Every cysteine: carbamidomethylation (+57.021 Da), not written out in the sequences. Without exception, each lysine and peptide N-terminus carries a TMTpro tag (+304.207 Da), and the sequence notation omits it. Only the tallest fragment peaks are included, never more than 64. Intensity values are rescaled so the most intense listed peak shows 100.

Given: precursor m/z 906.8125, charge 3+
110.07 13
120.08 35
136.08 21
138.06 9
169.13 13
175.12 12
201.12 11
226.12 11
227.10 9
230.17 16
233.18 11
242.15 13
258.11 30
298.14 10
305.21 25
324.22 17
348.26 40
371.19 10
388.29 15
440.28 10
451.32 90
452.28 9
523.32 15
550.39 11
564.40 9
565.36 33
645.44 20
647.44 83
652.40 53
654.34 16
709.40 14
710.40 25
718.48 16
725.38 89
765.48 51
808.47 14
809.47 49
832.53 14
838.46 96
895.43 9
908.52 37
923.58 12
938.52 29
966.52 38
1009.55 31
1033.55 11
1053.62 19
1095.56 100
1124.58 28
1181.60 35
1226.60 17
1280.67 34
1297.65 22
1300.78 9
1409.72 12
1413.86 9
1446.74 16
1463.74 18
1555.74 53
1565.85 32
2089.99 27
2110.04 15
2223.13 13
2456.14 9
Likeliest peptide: FAWVEADGVNCIMGVLSNK
Estimated probability: 90%
Modifications: only the fixed ones
Elemental formula: C109[13C]14H194N26[15N]4O34S2
Backbone bonds with an ion: 8 of 18
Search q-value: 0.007
From protein: V-type proton ATPase subunit H (Atp6v1h, A0A8I5ZWI2)
Location: 216-234
Species: Rattus norvegicus
Order taken from the database: E5-V15
What each peak is:
110.07 13 ?
120.08 35 immonium F
136.08 21 ?
138.06 9 ?
169.13 13 ?
175.12 12 ?
201.12 11 ?
226.12 11 ?
227.10 9 ?
230.17 16 ?
233.18 11 ?
242.15 13 ?
258.11 30 ?
298.14 10 ?
305.21 25 intact tag
324.22 17 ?
348.26 40 ?
371.19 10 ?
388.29 15 ?
440.28 10 ?
451.32 90 y1
452.28 9 b1
523.32 15 b2
550.39 11 ?
564.40 9 ?
565.36 33 y2
645.44 20 ?
647.44 83 ?
652.40 53 y3
654.34 16 ?
709.40 14 b3
710.40 25 ?
718.48 16 ?
725.38 89 ?
765.48 51 y4
808.47 14 b4
809.47 49 ?
832.53 14 ?
838.46 96 ?
895.43 9 ?
908.52 37 ?
923.58 12 ?
938.52 29 ?
966.52 38 ?
1009.55 31 ?
1033.55 11 ?
1053.62 19 ?
1095.56 100 ?
1124.58 28 ?
1181.60 35 ?
1226.60 17 ?
1280.67 34 ?
1297.65 22 ?
1300.78 9 ?
1409.72 12 ?
1413.86 9 ?
1446.74 16 ?
1463.74 18 ?
1555.74 53 ?
1565.85 32 ?
2089.99 27 ?
2110.04 15 ?
2223.13 13 ?
2456.14 9 ?

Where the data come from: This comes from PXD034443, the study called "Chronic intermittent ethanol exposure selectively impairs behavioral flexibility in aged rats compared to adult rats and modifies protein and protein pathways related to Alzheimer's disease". The sample was obtained from Rattus norvegicus. Recorded for this sample: material: hippocampus; time: aged (70 weeks old at start); tmt mix: ethanol gavage and water gavage rats; fraction: 16. The protein sample was treated with trypsin for digestion. The instrument was Q Exactive HF.